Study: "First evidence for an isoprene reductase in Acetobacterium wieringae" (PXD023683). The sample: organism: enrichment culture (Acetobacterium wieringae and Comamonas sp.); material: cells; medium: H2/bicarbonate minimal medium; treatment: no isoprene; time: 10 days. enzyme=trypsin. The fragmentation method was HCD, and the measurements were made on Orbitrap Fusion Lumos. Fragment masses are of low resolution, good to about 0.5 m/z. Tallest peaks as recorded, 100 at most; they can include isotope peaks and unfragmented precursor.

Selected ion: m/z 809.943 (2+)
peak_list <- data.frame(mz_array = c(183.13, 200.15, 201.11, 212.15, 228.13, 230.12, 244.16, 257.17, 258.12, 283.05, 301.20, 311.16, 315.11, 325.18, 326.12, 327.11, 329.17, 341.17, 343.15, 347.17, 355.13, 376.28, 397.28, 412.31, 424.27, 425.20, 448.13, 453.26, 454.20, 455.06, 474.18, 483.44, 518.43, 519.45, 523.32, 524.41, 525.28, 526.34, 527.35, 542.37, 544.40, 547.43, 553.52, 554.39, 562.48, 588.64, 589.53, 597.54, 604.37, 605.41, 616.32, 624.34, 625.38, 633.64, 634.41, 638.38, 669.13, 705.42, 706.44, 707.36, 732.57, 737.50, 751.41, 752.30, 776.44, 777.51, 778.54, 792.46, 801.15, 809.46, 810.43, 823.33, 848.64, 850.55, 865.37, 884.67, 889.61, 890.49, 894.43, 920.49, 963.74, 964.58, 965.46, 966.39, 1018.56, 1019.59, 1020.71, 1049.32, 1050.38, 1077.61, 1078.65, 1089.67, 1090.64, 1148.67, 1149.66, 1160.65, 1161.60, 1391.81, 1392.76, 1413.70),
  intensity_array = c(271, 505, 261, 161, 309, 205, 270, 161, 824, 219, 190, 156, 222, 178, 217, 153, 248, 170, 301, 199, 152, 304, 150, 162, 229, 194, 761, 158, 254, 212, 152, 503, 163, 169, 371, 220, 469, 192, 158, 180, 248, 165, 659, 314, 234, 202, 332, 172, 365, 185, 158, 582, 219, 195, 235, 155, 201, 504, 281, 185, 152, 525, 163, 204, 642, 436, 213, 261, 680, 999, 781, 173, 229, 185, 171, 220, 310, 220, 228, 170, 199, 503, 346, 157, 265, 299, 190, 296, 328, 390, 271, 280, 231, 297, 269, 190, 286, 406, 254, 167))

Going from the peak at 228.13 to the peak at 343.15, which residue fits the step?
The distance between the peaks is 115.02, which fits the residue mass of aspartate (D), 115.03.

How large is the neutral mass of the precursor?
Take the m/z, subtract 1.00728, multiply what remains by 2, and you get 1617.871 Da.

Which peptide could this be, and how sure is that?
QVDQALNILTFTQK
P(correct): 99%

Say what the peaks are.
801.15: p-H2O^2+, 624.34: y5, 737.50: y6, 200.15: a2, 964.58: y8, 525.28: b5-NH3, 1391.81: y12, 1077.61: y9, 523.32: y4, 965.46: y8 M+1, 228.13: b2, 376.28: y3, 343.15: b3, 1148.67: y10, 1149.66: y10 M+1, 1392.76: y12 M+1, 454.20: b4-NH3, 315.11: a3, 625.38: y5 M+1, 326.12: b3-NH3, 752.30: b7-NH3, 526.34: b5-NH3 M+1, 850.55: y7, 542.37: b5, 325.18: b3-H2O, 865.37: b8-NH3, 751.41: b7-H2O, 257.17: y2-H2O, 453.26: b4-H2O, 638.38: b6-NH3